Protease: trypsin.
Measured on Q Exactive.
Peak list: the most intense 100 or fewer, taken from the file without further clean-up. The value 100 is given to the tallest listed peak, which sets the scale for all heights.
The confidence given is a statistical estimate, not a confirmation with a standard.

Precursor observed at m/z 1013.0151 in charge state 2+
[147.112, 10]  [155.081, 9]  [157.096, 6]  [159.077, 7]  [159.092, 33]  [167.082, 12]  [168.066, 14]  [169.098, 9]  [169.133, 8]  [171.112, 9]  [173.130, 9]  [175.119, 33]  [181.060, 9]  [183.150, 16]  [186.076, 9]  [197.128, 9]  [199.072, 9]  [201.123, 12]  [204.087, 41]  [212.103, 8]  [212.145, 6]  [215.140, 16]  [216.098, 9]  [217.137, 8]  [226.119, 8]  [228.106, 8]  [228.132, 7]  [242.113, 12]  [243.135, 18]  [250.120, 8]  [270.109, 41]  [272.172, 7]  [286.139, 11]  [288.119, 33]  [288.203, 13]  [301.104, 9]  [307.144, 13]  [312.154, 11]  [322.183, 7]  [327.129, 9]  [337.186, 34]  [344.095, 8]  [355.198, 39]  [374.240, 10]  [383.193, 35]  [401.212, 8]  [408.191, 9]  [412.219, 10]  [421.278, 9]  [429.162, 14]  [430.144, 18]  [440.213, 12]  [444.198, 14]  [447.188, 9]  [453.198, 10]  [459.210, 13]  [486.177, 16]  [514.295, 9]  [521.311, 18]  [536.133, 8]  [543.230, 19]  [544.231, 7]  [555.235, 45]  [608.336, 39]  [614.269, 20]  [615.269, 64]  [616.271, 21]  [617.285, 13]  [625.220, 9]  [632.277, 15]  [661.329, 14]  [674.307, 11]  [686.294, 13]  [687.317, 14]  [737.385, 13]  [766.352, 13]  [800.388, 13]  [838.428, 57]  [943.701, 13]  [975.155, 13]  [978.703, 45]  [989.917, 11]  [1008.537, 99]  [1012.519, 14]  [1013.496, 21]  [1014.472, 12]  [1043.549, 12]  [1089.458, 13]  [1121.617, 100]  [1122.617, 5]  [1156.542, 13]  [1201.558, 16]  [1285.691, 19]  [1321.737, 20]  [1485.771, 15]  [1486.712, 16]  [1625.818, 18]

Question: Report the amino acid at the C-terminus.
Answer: Lysine, symbol K.

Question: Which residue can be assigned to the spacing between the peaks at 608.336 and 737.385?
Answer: Between the peaks lies a gap of 129.049, matching glutamate (E), for which the residue mass is 129.043.

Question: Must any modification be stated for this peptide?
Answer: The answer is no.

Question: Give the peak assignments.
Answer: 147.112 = y1, 159.077 = a2, 270.109 = b3-H2O, 286.139 = IGD internal, 288.119 = b3, 374.240 = y3, 383.193 = b4-H2O, 440.213 = b5-H2O, 447.188 = DMSI internal, 521.311 = y4, 555.235 = b6-H2O, 608.336 = y5, 686.294 = b7-H2O, 737.385 = y6, 838.428 = y7, 1008.537 = y9, 1121.617 = y10, 1122.617 = y10 13C, 1321.737 = y12, 1486.712 = b15-H2O

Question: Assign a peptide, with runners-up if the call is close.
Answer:
  EGTIGDMSILGITESFQVK 99%